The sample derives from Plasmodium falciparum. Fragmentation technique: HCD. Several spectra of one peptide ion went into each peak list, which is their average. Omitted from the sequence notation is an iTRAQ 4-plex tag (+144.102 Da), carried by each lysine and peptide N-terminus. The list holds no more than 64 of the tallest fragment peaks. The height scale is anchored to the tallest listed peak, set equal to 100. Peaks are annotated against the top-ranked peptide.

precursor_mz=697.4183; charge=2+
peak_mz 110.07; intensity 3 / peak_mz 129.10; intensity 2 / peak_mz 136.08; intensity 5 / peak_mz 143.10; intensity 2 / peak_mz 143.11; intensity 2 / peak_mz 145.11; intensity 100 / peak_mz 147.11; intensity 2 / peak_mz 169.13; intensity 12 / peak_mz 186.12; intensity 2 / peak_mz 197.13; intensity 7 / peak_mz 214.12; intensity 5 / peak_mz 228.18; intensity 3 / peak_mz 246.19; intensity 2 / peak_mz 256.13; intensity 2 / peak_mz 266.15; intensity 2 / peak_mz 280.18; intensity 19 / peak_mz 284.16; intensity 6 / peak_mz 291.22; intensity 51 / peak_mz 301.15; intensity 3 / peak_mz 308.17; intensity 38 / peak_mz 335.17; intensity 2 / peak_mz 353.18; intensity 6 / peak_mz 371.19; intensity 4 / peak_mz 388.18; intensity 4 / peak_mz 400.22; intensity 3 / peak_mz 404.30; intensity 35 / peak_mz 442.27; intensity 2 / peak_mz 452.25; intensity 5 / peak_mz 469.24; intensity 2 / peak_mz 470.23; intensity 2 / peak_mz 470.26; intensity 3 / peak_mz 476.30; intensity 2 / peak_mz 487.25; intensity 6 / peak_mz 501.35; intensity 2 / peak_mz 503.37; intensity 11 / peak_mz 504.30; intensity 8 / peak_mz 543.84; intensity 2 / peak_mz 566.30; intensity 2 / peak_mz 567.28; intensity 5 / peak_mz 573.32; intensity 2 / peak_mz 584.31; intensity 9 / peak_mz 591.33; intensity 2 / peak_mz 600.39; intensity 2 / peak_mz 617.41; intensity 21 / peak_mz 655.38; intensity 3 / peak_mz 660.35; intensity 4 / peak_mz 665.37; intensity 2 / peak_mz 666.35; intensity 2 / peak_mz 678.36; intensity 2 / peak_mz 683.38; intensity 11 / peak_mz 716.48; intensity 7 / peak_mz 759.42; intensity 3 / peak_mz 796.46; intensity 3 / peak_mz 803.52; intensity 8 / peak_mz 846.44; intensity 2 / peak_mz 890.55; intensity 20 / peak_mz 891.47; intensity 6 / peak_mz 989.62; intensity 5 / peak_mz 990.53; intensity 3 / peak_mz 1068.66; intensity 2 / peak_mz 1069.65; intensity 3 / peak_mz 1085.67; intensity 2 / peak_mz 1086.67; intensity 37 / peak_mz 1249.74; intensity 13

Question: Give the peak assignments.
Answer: {"136.08": "imm Y", "145.11": "intact tag", "169.13": "PV-CO internal", "186.12": "VN-CO internal", "197.13": "PV internal", "214.12": "VN internal", "266.15": "PVS-H2O internal", "280.18": "a1", "284.16": "PVS internal", "291.22": "y1", "301.15": "SVN internal", "308.17": "b1", "371.19": "PVSS internal", "388.18": "SSVN internal", "400.22": "SVNV internal", "404.30": "y2", "470.26": "PVSSV internal", "476.30": "a3", "503.37": "y3", "504.30": "b3", "543.84": "y9 2+", "573.32": "b4-H2O", "584.31": "PVSSVN internal", "591.33": "b4", "600.39": "y4-NH3", "617.41": "y4", "660.35": "b5-H2O", "678.36": "b5", "716.48": "y5", "759.42": "b6-H2O", "803.52": "y6", "890.55": "y7", "891.47": "b7", "989.62": "y8", "1068.66": "y9-H2O", "1069.65": "y9-NH3", "1086.67": "y9"}

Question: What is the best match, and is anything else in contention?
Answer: {"YPVSSVNVIK": 0.99}

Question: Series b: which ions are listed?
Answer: b1, b3, b4, b5 and b7.